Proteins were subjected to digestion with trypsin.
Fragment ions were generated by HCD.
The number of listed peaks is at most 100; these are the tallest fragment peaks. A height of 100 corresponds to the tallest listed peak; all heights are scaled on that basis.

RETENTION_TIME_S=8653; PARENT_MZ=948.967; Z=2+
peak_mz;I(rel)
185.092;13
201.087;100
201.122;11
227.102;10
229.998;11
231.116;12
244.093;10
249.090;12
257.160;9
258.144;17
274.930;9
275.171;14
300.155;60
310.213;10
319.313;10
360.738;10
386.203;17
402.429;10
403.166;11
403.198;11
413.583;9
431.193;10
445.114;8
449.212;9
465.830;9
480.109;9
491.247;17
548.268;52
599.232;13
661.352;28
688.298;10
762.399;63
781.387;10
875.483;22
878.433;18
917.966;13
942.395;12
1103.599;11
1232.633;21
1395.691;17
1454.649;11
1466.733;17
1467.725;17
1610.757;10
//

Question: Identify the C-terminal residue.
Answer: K, that is, lysine.

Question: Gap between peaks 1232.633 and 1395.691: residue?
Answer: They sit 163.058 apart, and that matches tyrosine (Y) (residue mass 163.063).

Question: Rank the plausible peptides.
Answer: AEVMAYEDLITLGSEQK (prob. 99%)

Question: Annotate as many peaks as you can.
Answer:
  201.087 b2
  762.399 y7
  300.155 b3
  548.268 y5
  661.352 y6
  875.483 y8
  1232.633 y11
  258.144 y2-NH3
  386.203 y3-H2O
  1395.691 y12
  1467.725 y13 13C
  1466.733 y13
  491.247 y4
  275.171 y2
  231.116 int. VM
  1103.599 y10
  403.198 a4
  431.193 b4
  257.160 y2-H2O

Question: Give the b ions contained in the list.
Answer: b2, b3 and b4.

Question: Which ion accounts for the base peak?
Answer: The identity of the m/z 201.087 peak is b2: the first 2 residues (AE), charge 1+.

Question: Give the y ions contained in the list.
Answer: y2, y4, y5, y6, y7, y8, y10, y11, y12 and y13.

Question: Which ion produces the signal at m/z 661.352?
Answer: m/z 661.352 is y6: the last 6 residues (LGSEQK), charge 1+.